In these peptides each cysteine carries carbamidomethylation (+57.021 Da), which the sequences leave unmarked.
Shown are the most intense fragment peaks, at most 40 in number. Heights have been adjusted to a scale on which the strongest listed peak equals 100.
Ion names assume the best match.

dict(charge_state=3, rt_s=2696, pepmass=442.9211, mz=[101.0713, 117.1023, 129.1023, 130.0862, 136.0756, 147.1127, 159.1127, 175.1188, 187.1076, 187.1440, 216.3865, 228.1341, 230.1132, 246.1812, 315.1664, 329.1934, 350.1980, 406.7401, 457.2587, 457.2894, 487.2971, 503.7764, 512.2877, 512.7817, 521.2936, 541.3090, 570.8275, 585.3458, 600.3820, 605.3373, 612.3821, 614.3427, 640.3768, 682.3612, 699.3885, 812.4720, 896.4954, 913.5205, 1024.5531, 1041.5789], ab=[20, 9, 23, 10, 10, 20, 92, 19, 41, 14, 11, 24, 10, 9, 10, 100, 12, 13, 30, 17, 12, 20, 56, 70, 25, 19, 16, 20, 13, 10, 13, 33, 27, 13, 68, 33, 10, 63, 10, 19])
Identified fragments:
  175.1188 y1
  329.1934 y3
  457.2894 y4
  585.3458 y5
  699.3885 y6
  350.1980 y6^2
  812.4720 y7
  406.7401 y7^2
  913.5205 y8
  1041.5789 y9
  521.2936 y9^2
  570.8275 y10^2
  614.3427 y11^2
  187.1076 b2
  682.3612 y6-17
  896.4954 y8-17
  1024.5531 y9-17
  512.2877 y9-18^2
  512.7817 y9-17^2
  605.3373 y11-18^2
  159.1127 a2
  228.1341 int. VQ
  230.1132 int. QT
  315.1664 int. SVQ
  101.0713 Imm-Q
Proposed sequence: VSVQTLNQKPGR
Estimated confidence: 99%
Competing matches: none close
Molecular formula: C56H99N19O18
Precursor error: -0.1 ppm
Intensity explained: 77%
Bonds covered: 10 of 11
Observed mass: 1325.741 Da
Order taken from the database: P10-G11

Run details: Sample details: organism: microbial mat metagenome (Epsilon- and Gammaproteobacteria); material: filamentous microbial biofilm; setting: shallow-water marine gas vent, about 3 m depth; extract: total protein, Laemmli buffer and urea, in-gel trypsin digest; method: label-free nanoLC-MS/MS, C18, Q Exactive HF, data-dependent acquisition. Cleavage enzyme: trypsin.